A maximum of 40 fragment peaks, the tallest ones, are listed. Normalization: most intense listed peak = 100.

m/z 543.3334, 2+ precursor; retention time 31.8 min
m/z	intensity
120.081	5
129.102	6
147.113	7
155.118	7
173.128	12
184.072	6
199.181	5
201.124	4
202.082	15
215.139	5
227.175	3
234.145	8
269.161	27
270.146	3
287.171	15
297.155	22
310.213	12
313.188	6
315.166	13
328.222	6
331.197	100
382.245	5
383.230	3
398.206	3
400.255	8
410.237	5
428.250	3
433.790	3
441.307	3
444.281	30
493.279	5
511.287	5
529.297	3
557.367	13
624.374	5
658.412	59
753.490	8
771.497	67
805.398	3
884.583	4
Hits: {"GGSILTILPSK": 0.99}
Theoretical neutral mass: 1084.6492 Da
Precursor error: +2.8 ppm
From protein: Multifunctional fusion protein (lpxC, B2UNL5)
Neutral mass: 1084.652 Da
Order not fixed by the main ion series: G1-S3
Matched peaks:
- y3, 331.197
- y7, 771.497
- y6, 658.412
- y4, 444.281
- b4-H2O, 297.155
- a4, 287.171
- b3, 202.082
- y5, 557.367
- b4, 315.166
- internal-ILT-H2O, 310.213
- internal-SI-CO, 173.128
- a5, 400.255
- y2, 234.145
- y7-H2O, 753.490
- y1, 147.113
- b3-H2O, 184.072
- y1-H2O, 129.102
- internal-ILT, 328.222
- y3-H2O, 313.188
- internal-LT, 215.139
- b5-H2O, 410.237
- b6-H2O, 511.287
- b7-H2O, 624.374
- internal-IL-CO, 199.181
- y8, 884.583
- internal-SI, 201.124
- internal-IL, 227.175
- b6, 529.297
- b5, 428.250
- internal-ILTI, 441.307
- y8-H2O^2, 433.790

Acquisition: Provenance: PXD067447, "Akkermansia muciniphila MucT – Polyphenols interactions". Sample organism: Akkermansia muciniphila ATCC BAA-835. The digest was prepared with trypsin. Acquired on Orbitrap Exploris 480 with HCD.